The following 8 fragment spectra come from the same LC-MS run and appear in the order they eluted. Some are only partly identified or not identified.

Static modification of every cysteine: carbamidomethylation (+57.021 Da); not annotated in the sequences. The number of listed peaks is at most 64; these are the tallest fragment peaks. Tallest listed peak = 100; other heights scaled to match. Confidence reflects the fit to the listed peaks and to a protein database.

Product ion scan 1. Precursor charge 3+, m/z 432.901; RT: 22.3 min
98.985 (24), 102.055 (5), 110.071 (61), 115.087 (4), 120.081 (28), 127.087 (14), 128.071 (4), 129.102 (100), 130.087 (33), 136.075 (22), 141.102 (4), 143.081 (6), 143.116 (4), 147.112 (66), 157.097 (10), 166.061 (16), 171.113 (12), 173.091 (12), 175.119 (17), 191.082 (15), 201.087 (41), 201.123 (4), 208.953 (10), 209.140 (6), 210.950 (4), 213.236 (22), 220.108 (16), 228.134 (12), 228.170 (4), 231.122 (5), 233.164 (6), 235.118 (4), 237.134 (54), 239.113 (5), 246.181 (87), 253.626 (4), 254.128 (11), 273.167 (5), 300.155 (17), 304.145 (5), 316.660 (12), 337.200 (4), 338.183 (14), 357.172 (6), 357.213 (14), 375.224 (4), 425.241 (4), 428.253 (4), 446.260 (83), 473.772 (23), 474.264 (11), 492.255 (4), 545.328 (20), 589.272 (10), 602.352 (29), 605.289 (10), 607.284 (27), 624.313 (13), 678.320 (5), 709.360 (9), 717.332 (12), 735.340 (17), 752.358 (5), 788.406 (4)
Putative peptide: VHTK[+43.0058]DAGVAEVK, strong
Peaks accounted for:
98.985 24 n/a
102.055 5 immonium E
110.071 61 immonium H
115.087 4 n/a
120.081 28 n/a
127.087 14 n/a
128.071 4 n/a
129.102 100 y1-18
130.087 33 y1-17
136.075 22 n/a
141.102 4 n/a
143.081 6 n/a
143.116 4 internal VA-28
147.112 66 y1
157.097 10 internal GV
166.061 16 n/a
171.113 12 internal VA
173.091 12 internal AE-28
175.119 17 n/a
191.082 15 n/a
201.087 41 internal AE
201.123 4 n/a
208.953 10 n/a
209.140 6 a2
210.950 4 n/a
213.236 22 n/a
220.108 16 n/a
228.134 12 internal AGV
228.170 4 y2-18
231.122 5 n/a
233.164 6 n/a
235.118 4 n/a
237.134 54 b2
239.113 5 internal HT
246.181 87 y2
253.626 4 n/a
254.128 11 n/a
273.167 5 y5^2
300.155 17 internal VAE
304.145 5 b5-17^2
316.660 12 n/a
337.200 4 y7^2
338.183 14 b3
357.172 6 n/a
357.213 14 y3-18
375.224 4 y3
425.241 4 n/a
428.253 4 y4-18
446.260 83 y4
473.772 23 n/a
474.264 11 n/a
492.255 4 b4-17
545.328 20 y5
589.272 10 n/a
602.352 29 y6
605.289 10 n/a
607.284 27 b5-17
624.313 13 b5
678.320 5 b6-17
709.360 9 n/a
717.332 12 n/a
735.340 17 b7-17
752.358 5 b7
788.406 4 y8

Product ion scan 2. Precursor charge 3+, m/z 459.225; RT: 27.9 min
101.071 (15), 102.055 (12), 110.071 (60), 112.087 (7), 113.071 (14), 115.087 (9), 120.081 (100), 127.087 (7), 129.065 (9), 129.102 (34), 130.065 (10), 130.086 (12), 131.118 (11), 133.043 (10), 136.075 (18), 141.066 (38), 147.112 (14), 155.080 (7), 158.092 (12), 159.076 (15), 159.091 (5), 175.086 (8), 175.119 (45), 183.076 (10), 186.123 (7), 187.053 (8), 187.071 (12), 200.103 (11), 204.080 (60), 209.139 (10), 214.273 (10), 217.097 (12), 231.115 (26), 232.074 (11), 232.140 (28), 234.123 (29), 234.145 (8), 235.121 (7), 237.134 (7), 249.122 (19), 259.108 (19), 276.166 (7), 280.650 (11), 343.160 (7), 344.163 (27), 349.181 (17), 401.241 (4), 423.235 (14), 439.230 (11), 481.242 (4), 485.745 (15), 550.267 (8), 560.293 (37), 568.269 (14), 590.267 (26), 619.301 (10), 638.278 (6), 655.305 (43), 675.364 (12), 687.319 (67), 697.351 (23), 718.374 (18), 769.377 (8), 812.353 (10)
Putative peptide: EFGASSVHHFTR picked at isotope +1, very strong
Peaks accounted for:
101.071 15 n/a
102.055 12 a1
110.071 60 immonium H
112.087 7 immonium R-17
113.071 14 n/a
115.087 9 n/a
120.081 100 immonium F
127.087 7 n/a
129.065 9 n/a
129.102 34 n/a
130.065 10 n/a
130.086 12 n/a
131.118 11 n/a
133.043 10 n/a
136.075 18 n/a
141.066 38 n/a
147.112 14 n/a
155.080 7 n/a
158.092 12 y1-17
159.076 15 n/a
159.091 5 n/a
175.086 8 n/a
175.119 45 y1
183.076 10 n/a
186.123 7 n/a
187.053 8 n/a
187.071 12 n/a
200.103 11 n/a
204.080 60 n/a
209.139 10 n/a
214.273 10 n/a
217.097 12 n/a
231.115 26 n/a
232.074 11 n/a
232.140 28 n/a
234.123 29 n/a
234.145 8 n/a
235.121 7 n/a
237.134 7 n/a
249.122 19 a2
259.108 19 b2-18
276.166 7 y2
280.650 11 y4^2
343.160 7 n/a
344.163 27 n/a
349.181 17 y5^2
401.241 4 n/a
423.235 14 y3
439.230 11 n/a
481.242 4 n/a
485.745 15 y8^2
550.267 8 n/a
560.293 37 y4
568.269 14 n/a
590.267 26 n/a
619.301 10 n/a
638.278 6 n/a
655.305 43 n/a
675.364 12 n/a
687.319 67 n/a
697.351 23 y5
718.374 18 n/a
769.377 8 n/a
812.353 10 n/a

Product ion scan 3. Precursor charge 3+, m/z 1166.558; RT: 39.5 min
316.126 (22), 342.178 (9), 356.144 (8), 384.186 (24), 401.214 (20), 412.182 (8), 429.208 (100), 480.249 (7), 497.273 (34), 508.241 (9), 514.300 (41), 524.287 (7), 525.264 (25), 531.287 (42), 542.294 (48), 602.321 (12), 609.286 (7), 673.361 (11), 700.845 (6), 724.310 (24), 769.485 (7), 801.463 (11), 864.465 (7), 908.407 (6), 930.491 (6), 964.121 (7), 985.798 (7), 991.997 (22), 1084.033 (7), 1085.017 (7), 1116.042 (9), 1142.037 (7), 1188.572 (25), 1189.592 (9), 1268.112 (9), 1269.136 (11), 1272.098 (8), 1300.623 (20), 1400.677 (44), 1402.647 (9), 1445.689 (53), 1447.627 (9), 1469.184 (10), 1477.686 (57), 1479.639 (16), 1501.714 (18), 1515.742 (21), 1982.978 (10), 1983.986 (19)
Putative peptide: LSNNIPEEGPVDTM[+15.9949]PAGQKTPDEEEKAAPTASR picked at isotope +2, strong
Peaks accounted for:
316.126 22 internal SNN
342.178 9 internal NNI
356.144 8 internal PEE
384.186 24 n/a
401.214 20 a4
412.182 8 b4-17
429.208 100 b4
480.249 7 n/a
497.273 34 n/a
508.241 9 n/a
514.300 41 a5
524.287 7 b5-18
525.264 25 b5-17
531.287 42 y5
542.294 48 b5
602.321 12 y6
609.286 7 internal PEEGPV
673.361 11 y7
700.845 6 y13^2
724.310 24 n/a
769.485 7 n/a
801.463 11 y8
864.465 7 n/a
908.407 6 n/a
930.491 6 y9
964.121 7 n/a
985.798 7 n/a
991.997 22 y19^2
1084.033 7 y21-64^2
1085.017 7 n/a
1116.042 9 y21^2
1142.037 7 n/a
1188.572 25 y11
1189.592 9 n/a
1268.112 9 n/a
1269.136 11 n/a
1272.098 8 n/a
1300.623 20 n/a
1400.677 44 y13
1402.647 9 n/a
1445.689 53 y28-64^2
1447.627 9 n/a
1469.184 10 y28-17^2
1477.686 57 y28^2
1479.639 16 n/a
1501.714 18 y14
1515.742 21 n/a
1982.978 10 y19
1983.986 19 y19+i

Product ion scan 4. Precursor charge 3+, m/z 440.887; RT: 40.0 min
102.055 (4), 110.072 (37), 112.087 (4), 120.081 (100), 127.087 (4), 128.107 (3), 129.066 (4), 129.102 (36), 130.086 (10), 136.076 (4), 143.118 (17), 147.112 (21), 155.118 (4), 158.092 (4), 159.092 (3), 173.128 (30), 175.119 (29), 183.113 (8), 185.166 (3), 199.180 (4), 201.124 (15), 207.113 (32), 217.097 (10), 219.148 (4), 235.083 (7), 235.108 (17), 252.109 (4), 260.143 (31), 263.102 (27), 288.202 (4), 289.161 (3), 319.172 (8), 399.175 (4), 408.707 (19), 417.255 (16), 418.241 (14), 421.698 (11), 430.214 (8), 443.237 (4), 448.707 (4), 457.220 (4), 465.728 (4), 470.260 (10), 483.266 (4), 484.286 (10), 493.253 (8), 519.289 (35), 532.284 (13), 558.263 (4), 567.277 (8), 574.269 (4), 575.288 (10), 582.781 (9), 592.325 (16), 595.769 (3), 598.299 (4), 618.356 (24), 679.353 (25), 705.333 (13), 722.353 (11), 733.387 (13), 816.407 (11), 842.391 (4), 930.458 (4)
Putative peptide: unidentified

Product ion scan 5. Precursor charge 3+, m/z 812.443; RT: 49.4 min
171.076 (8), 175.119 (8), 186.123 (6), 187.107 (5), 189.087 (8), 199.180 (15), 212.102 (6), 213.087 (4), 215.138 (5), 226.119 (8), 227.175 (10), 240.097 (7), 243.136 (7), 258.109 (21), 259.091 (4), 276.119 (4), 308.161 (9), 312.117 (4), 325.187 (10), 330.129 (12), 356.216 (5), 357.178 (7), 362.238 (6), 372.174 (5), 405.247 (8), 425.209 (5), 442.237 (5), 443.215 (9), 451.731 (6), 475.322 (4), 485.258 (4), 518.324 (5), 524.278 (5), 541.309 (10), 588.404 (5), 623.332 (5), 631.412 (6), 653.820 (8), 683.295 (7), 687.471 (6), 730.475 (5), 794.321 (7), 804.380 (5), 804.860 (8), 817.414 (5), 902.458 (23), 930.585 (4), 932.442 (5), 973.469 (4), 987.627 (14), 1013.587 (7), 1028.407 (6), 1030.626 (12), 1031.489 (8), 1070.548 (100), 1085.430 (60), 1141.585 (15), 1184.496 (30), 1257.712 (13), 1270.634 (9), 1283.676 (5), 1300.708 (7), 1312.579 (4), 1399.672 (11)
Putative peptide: STSVGKKPDQYDVGSGVVLLSK[+43.0058]K, very weak
Peaks accounted for:
171.076 8 b2-18
175.119 8 n/a
186.123 6 n/a
187.107 5 n/a
189.087 8 b2
199.180 15 n/a
212.102 6 n/a
213.087 4 n/a
215.138 5 n/a
226.119 8 n/a
227.175 10 n/a
240.097 7 n/a
243.136 7 n/a
258.109 21 b3-18
259.091 4 n/a
276.119 4 b3
308.161 9 n/a
312.117 4 n/a
325.187 10 n/a
330.129 12 n/a
356.216 5 n/a
357.178 7 b4-18
362.238 6 n/a
372.174 5 n/a
405.247 8 y3
425.209 5 n/a
442.237 5 b9-17^2
443.215 9 n/a
451.731 6 n/a
475.322 4 n/a
485.258 4 n/a
518.324 5 y4
524.278 5 n/a
541.309 10 n/a
588.404 5 n/a
623.332 5 n/a
631.412 6 y5
653.820 8 b12^2
683.295 7 n/a
687.471 6 n/a
730.475 5 y6
794.321 7 n/a
804.380 5 n/a
804.860 8 n/a
817.414 5 y15-17^2
902.458 23 n/a
930.585 4 n/a
932.442 5 n/a
973.469 4 n/a
987.627 14 n/a
1013.587 7 y10-17
1028.407 6 n/a
1030.626 12 y10
1031.489 8 n/a
1070.548 100 n/a
1085.430 60 n/a
1141.585 15 n/a
1184.496 30 n/a
1257.712 13 n/a
1270.634 9 n/a
1283.676 5 n/a
1300.708 7 n/a
1312.579 4 n/a
1399.672 11 n/a

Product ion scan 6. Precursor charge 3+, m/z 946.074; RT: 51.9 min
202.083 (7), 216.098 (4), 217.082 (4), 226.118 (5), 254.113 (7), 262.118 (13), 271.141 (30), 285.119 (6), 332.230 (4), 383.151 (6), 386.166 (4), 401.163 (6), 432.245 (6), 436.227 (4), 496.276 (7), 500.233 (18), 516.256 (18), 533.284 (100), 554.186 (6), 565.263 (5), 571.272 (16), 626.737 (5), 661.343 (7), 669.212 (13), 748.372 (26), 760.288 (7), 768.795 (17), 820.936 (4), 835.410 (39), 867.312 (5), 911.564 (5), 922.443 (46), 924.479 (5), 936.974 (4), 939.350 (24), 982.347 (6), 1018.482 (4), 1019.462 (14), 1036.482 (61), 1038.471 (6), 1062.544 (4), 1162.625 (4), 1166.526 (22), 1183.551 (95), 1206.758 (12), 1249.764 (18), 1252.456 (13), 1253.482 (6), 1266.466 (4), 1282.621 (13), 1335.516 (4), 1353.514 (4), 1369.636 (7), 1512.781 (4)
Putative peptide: NGVN[+0.9840]GDEHDPTDTNSVFNSSSQPGGFR, strong
Peaks accounted for:
202.083 7 internal NS
216.098 4 internal TN
217.082 4 internal TD
226.118 5 internal QP
254.113 7 b3-17
262.118 13 internal FN
271.141 30 b3
285.119 6 n/a
332.230 4 n/a
383.151 6 n/a
386.166 4 b4
401.163 6 n/a
432.245 6 n/a
436.227 4 y4
496.276 7 n/a
500.233 18 n/a
516.256 18 y5-17
533.284 100 y5
554.186 6 n/a
565.263 5 n/a
571.272 16 n/a
626.737 5 b12^2
661.343 7 y6
669.212 13 n/a
748.372 26 y7
760.288 7 n/a
768.795 17 b15-18^2
820.936 4 n/a
835.410 39 y8
867.312 5 n/a
911.564 5 n/a
922.443 46 y9
924.479 5 n/a
936.974 4 n/a
939.350 24 b9
982.347 6 n/a
1018.482 4 y10-18
1019.462 14 y10-17
1036.482 61 y10
1038.471 6 n/a
1062.544 4 n/a
1162.625 4 n/a
1166.526 22 y11-17
1183.551 95 y11
1206.758 12 n/a
1249.764 18 n/a
1252.456 13 b12
1253.482 6 n/a
1266.466 4 n/a
1282.621 13 y12
1335.516 4 b13-18
1353.514 4 b13
1369.636 7 y13
1512.781 4 n/a

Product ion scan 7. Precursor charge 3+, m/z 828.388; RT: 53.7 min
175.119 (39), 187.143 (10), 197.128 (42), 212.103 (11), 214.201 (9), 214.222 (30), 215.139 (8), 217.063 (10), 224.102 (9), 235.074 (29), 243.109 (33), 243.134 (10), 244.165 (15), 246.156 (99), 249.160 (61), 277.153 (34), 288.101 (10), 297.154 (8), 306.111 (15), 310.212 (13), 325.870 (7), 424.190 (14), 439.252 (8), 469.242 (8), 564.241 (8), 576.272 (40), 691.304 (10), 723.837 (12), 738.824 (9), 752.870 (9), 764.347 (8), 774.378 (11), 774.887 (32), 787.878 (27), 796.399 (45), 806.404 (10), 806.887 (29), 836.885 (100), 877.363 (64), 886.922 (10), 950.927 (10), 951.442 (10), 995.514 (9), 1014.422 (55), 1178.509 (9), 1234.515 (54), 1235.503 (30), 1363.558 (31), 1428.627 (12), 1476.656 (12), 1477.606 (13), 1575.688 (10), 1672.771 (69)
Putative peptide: YIM[+15.9949]SAAGVPVIEGYHGEDQSDAR picked at isotope +2, very strong
Peaks accounted for:
175.119 39 y1
187.143 10 n/a
197.128 42 internal VP
212.103 11 n/a
214.201 9 n/a
214.222 30 n/a
215.139 8 internal IE-28
217.063 10 internal M[+15.9949]S-18
224.102 9 n/a
235.074 29 internal M[+15.9949]S
243.109 33 n/a
243.134 10 internal IE
244.165 15 n/a
246.156 99 y2
249.160 61 a2
277.153 34 b2
288.101 10 internal M[+15.9949]SA-18
297.154 8 n/a
306.111 15 internal M[+15.9949]SA
310.212 13 internal PVI
325.870 7 n/a
424.190 14 b3
439.252 8 internal PVIE
469.242 8 n/a
564.241 8 b5-18
576.272 40 y5
691.304 10 y6
723.837 12 n/a
738.824 9 y13^2
752.870 9 n/a
764.347 8 n/a
774.378 11 n/a
774.887 32 n/a
787.878 27 n/a
796.399 45 n/a
806.404 10 n/a
806.887 29 n/a
836.885 100 y15^2
877.363 64 y8
886.922 10 b17-18^2
950.927 10 n/a
951.442 10 n/a
995.514 9 n/a
1014.422 55 y9
1178.509 9 n/a
1234.515 54 y11
1235.503 30 n/a
1363.558 31 y12
1428.627 12 n/a
1476.656 12 y13
1477.606 13 n/a
1575.688 10 y14
1672.771 69 y15

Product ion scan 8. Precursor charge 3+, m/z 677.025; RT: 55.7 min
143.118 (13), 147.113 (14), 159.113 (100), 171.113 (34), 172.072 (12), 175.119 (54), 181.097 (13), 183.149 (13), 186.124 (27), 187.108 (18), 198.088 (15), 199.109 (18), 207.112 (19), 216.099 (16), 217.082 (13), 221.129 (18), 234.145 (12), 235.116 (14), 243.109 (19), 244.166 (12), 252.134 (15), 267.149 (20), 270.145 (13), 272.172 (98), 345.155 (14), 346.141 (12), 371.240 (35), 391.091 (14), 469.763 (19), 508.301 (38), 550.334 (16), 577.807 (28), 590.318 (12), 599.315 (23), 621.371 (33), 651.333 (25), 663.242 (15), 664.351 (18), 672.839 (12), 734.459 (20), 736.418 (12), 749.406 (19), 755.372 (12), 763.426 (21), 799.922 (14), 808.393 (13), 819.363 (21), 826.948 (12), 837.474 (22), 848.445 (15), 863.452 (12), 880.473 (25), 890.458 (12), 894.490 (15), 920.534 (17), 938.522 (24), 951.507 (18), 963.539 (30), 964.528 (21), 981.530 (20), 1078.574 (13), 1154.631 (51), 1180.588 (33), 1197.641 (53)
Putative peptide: IGYPTAASAPHSIVNGFK[+43.0058]R, moderate
Peaks accounted for:
143.118 13 a2
147.113 14 n/a
159.113 100 n/a
171.113 34 b2
172.072 12 n/a
175.119 54 y1
181.097 13 n/a
183.149 13 n/a
186.124 27 n/a
187.108 18 n/a
198.088 15 n/a
199.109 18 n/a
207.112 19 n/a
216.099 16 n/a
217.082 13 n/a
221.129 18 n/a
234.145 12 n/a
235.116 14 n/a
243.109 19 n/a
244.166 12 n/a
252.134 15 internal PTA-18
267.149 20 y4-17^2
270.145 13 internal PTA
272.172 98 n/a
345.155 14 n/a
346.141 12 n/a
371.240 35 n/a
391.091 14 n/a
469.763 19 n/a
508.301 38 n/a
550.334 16 n/a
577.807 28 n/a
590.318 12 y10-18^2
599.315 23 n/a
621.371 33 n/a
651.333 25 n/a
663.242 15 n/a
664.351 18 y5
672.839 12 n/a
734.459 20 n/a
736.418 12 n/a
749.406 19 y14^2
755.372 12 n/a
763.426 21 y6
799.922 14 y15^2
808.393 13 n/a
819.363 21 n/a
826.948 12 n/a
837.474 22 n/a
848.445 15 y16^2
863.452 12 n/a
880.473 25 n/a
890.458 12 n/a
894.490 15 n/a
920.534 17 n/a
938.522 24 n/a
951.507 18 n/a
963.539 30 y8
964.528 21 n/a
981.530 20 n/a
1078.574 13 n/a
1154.631 51 n/a
1180.588 33 n/a
1197.641 53 y10

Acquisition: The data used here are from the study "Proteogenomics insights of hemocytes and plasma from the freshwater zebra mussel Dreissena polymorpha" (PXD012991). The sample comes from Dreissena polymorpha. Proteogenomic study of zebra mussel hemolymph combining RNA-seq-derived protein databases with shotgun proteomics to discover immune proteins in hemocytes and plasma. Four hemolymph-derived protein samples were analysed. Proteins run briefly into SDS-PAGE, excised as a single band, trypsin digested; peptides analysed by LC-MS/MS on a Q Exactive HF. enzyme=trypsin.